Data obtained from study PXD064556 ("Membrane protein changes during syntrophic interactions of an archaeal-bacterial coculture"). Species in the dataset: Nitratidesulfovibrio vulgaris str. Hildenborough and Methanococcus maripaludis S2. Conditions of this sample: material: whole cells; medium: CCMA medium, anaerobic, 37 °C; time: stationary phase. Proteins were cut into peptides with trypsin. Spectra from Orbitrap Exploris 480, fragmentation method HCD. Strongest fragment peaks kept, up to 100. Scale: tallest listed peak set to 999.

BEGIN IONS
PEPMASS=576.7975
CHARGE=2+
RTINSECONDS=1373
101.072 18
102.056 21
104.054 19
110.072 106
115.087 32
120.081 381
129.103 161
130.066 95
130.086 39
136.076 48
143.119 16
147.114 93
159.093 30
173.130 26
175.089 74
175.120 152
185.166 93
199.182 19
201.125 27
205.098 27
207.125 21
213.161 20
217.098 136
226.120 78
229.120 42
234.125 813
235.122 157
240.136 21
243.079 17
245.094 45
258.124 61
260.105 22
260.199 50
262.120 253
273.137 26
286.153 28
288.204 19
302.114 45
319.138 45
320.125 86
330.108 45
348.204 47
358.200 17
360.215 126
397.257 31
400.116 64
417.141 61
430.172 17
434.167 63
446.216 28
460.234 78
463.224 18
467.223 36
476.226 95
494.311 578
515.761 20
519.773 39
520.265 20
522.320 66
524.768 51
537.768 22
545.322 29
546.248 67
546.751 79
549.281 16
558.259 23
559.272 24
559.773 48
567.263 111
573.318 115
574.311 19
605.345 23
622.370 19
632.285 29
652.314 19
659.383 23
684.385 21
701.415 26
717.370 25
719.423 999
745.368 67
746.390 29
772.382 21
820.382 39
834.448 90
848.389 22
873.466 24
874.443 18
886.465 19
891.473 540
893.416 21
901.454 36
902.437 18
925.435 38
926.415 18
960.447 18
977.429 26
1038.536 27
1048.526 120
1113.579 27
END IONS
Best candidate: NFGDPQPHIK
P(correct): 99%
Modified residues: none | Error: +7.0 ppm | Backbone bonds with an ion: 9 of 9 | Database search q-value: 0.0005 | Measured neutral mass: 1151.580 Da
What each peak is: y1 (147.114); y2 (260.199); y3 (397.257); y4 (494.311); y5 (622.370); y6 (719.423); y6 2+ (360.215); y7 (834.448); y8 (891.473); y9 (1038.536); y9 2+ (519.773); b2 (262.120); b3 (319.138); b4 (434.167); y1-H2O (129.103); y1-NH3 (130.086); y5-NH3 (605.345); y8-H2O (873.466); y8-NH3 (874.443); b2-NH3 (245.094); b3-NH3 (302.114); b4-NH3 (417.141); a2 (234.125); internal-FG (205.098); internal-PH-CO (207.125); internal-PQ (226.120); internal-PH (235.122); internal-FGD (320.125); internal-PHI (348.204); internal-PQPH (460.234); internal-PQPHI (573.318); imm. Q (101.072); imm. H (110.072); imm. F (120.081)